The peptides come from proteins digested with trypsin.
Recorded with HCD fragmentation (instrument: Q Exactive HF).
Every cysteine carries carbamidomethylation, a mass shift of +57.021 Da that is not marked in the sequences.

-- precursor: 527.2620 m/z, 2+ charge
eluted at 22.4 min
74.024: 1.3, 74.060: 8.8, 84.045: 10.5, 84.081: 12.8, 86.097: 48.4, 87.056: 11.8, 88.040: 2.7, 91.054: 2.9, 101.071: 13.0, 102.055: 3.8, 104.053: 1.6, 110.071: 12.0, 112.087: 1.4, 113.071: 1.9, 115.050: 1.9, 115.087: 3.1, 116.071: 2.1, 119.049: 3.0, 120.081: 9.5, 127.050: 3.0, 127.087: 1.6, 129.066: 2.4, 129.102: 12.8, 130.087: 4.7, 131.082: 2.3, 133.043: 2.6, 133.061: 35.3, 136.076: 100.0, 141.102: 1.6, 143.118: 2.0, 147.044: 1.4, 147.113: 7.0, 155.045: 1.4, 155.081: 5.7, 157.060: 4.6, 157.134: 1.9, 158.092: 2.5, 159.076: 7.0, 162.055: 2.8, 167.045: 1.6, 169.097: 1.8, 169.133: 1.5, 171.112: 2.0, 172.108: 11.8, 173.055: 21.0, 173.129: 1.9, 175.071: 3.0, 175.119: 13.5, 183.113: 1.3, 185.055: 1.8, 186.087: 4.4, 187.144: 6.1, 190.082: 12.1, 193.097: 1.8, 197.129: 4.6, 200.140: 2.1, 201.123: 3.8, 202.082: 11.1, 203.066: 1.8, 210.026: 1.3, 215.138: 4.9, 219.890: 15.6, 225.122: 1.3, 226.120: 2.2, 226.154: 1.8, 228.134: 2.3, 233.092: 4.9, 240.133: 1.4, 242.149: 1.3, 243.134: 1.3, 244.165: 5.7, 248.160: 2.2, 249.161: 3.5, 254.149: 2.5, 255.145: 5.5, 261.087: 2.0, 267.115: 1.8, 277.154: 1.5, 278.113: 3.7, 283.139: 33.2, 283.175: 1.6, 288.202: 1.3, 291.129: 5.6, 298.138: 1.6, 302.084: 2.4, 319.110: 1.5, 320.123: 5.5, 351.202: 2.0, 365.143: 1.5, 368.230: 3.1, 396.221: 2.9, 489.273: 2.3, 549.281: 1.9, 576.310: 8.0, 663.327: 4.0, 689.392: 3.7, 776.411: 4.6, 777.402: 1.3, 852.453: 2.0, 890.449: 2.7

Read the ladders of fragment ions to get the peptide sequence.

Precursor neutral mass is 1052.509 Da (m/z 527.2620, charge state 2+).

The y ladder begins at 19.018 (water plus a proton) and is read from the C-terminus:
y1 175.119: +156.101 = R
y2 288.202: +113.083 = L/I
y4 549.281: +261.079 = a gap that may be C(+57.02) + T, or M(+15.99) + N (this step gives no order)
y5 663.327: +114.046 = N
y6 776.411: +113.084 = L/I
y7 890.449: +114.038 = N
The whole peptide (MH+) lies 163.07 above the last y ion, matching Y

These singly charged ions give only part of the sequence: YNLN(261.079 Da)LR. Leu and Ile weigh the same, so both are written L.

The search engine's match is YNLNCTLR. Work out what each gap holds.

C[+57.0215]T accounts for the 261.079 gap (calc. 261.078).
The whole peptide comes to 1052.507 Da, against 1052.509 measured.

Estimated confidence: 99%
Peak assignments:
175.119	y1
288.202	y2
549.281	y4
663.327	y5
776.411	y6
890.449	y7
278.113	b2
158.092	y1-NH3
261.087	b2-NH3
74.060	imm(T)
86.097	imm(L/I)
87.056	imm(N)
112.087	imm(R-NH3)
133.043	imm(C(cam))
136.076	imm(Y)